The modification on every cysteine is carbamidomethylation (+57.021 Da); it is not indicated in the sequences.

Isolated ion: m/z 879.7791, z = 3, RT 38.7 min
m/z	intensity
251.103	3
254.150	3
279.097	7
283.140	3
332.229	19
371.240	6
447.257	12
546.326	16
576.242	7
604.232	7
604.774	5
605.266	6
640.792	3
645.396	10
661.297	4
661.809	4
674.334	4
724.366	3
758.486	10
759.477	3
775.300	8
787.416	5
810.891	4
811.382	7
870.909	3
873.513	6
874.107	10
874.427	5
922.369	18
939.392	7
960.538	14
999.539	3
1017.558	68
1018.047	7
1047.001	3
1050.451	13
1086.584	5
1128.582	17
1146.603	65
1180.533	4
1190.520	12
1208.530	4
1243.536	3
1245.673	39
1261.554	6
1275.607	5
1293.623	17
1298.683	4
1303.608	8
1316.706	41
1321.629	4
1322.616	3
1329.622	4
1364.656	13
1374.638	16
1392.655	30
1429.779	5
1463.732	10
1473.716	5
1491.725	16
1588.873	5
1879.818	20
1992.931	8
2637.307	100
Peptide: YDSTHGNFKGTIAVEGSDLVVN(deam)GKK (prob. 0.60) or none of these (prob. 0.40)
Observed mass: 2636.315 Da
Identified fragments:
251.103	3	a2
254.150	3	?
279.097	7	b2
283.140	3	?
332.229	19	y3
371.240	6	?
447.257	12	y4
546.326	16	y5
576.242	7	a5
604.232	7	b5
604.774	5	b11++
605.266	6	?
640.792	3	?
645.396	10	y6
661.297	4	?
661.809	4	?
674.334	4	?
724.366	3	?
758.486	10	y7
759.477	3	?
775.300	8	b7
787.416	5	?
810.891	4	b15++
811.382	7	?
870.909	3	?
873.513	6	y8
874.107	10	p-NH3+++
874.427	5	?
922.369	18	b8
939.392	7	?
960.538	14	y9
999.539	3	y10-H2O
1017.558	68	y10
1018.047	7	?
1047.001	3	?
1050.451	13	?
1086.584	5	?
1128.582	17	y11-H2O
1146.603	65	y11
1180.533	4	a11
1190.520	12	b11-H2O
1208.530	4	b11
1243.536	3	?
1245.673	39	y12
1261.554	6	?
1275.607	5	?
1293.623	17	a12
1298.683	4	y13-H2O
1303.608	8	b12-H2O
1316.706	41	y13
1321.629	4	b12
1322.616	3	?
1329.622	4	?
1364.656	13	a13
1374.638	16	b13-H2O
1392.655	30	b13
1429.779	5	y14
1463.732	10	a14
1473.716	5	b14-H2O
1491.725	16	b14
1588.873	5	?
1879.818	20	?
1992.931	8	b19
2637.307	100	p

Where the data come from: The sample under study is from Sordaria macrospora. Conditions of this sample: strain: R19027 (wild type); genotype: wild type; genome: PRJNA391581; material: mycelium; time: 7 days; medium: BMM liquid medium; method: trypsin digestion, pH 8. Protein digestion was performed with trypsin.